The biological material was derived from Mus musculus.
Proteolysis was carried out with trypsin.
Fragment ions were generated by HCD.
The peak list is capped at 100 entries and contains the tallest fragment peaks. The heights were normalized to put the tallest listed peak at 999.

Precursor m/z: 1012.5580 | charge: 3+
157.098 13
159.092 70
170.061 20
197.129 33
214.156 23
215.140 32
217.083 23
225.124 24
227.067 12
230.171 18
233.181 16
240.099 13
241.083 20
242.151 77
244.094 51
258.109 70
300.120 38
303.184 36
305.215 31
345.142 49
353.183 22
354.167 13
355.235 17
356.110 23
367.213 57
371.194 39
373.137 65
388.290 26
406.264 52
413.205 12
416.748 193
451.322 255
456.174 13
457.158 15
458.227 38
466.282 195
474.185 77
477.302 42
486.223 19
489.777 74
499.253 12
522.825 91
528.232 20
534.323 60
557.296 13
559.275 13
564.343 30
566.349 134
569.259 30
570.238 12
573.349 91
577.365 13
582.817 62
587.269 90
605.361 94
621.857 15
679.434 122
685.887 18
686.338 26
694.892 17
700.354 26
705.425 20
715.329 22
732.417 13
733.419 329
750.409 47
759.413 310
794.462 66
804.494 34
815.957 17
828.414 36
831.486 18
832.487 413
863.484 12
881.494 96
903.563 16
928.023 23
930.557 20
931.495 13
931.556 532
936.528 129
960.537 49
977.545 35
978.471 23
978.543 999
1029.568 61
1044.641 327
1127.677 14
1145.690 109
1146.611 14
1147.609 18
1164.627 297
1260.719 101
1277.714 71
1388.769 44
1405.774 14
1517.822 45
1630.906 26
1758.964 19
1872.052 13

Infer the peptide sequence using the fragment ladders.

With a charge of 3+, the precursor at m/z 1012.5580 amounts to 3034.652 Da as a neutral molecule.

Series: y; read from: C-terminus; start: water plus a proton (19.018):
y1 451.322: +432.304 = K(+304.21)
y2 566.349: +115.027 = D
y3 679.434: +113.085 = L/I
y4 794.462: +115.028 = D
y5 881.494: +87.032 = S
y6 978.543: +97.049 = P
y7 1164.627: +186.084 = W
y8 1277.714: +113.087 = L/I
y9 1405.774: +128.060 = Q
From the final y ion to the whole peptide (MH+): 1629.89 = a gap (residues unknown)

b series, read from the N-terminus, beginning at a proton (1.007):
b1 406.264: +405.257 = T with the terminal +304.21
b2 477.302: +71.038 = A
b3 534.323: +57.021 = G
b4 605.361: +71.038 = A
b5 733.419: +128.058 = Q
b6 832.487: +99.068 = V
b7 931.556: +99.069 = V
b8 1044.641: +113.085 = L/I
b9 1145.690: +101.049 = T
b10 1260.719: +115.029 = D
b11 1388.769: +128.050 = Q
b12 1517.822: +129.053 = E
b13 1630.906: +113.084 = L/I
b14 1758.964: +128.058 = Q
b15 1872.052: +113.088 = L/I

The spectrum matches [TMTpro]-TAGAQVVLTDQELQLWPSDLDK[TMTpro], whose calculated mass is 3034.647 Da. Caveat: nothing in these steps tells L from I.

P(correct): 99%
Ions assigned:
- 451.32: y_1
- 566.35: y_2
- 679.43: y_3
- 794.46: y_4
- 881.49: y_5
- 978.54: y_6
- 489.78: y_6^2
- 1164.63: y_7
- 582.82: y_7^2
- 1277.71: y_8
- 1405.77: y_9
- 406.26: b_1
- 477.30: b_2
- 534.32: b_3
- 605.36: b_4
- 733.42: b_5
- 832.49: b_6
- 931.56: b_7
- 1044.64: b_8
- 1145.69: b_9
- 1260.72: b_10
- 1388.77: b_11
- 1517.82: b_12
- 1630.91: b_13
- 1758.96: b_14
- 1872.05: b_15
- 863.48: y_5-H2O
- 960.54: y_6-H2O
- 1146.61: y_7-H2O
- 1147.61: y_7-NH3
- 1127.68: b_9-H2O
- 577.37: a_4
- 705.43: a_5
- 804.49: a_6
- 903.56: a_7
- 197.13: int LT-H2O
- 214.16: int LQ-CO
- 215.14: int LT
- 217.08: int TD
- 240.10: int QE-H2O
- 242.15: int LQ
- 244.09: int DQ
- 258.11: int QE
- 300.12: int PSD
- 345.14: int TDQ
- 353.18: int QEL-H2O
- 355.24: int LQL
- 371.19: int QEL
- 373.14: int DQE
- 413.21: int PSDL
- 458.23: int LTDQ
- 474.19: int TDQE
- 486.22: int DQEL
- 499.25: int QELQ
- 528.23: int PSDLD
- 159.09: imm W
- 305.22: cleaved tag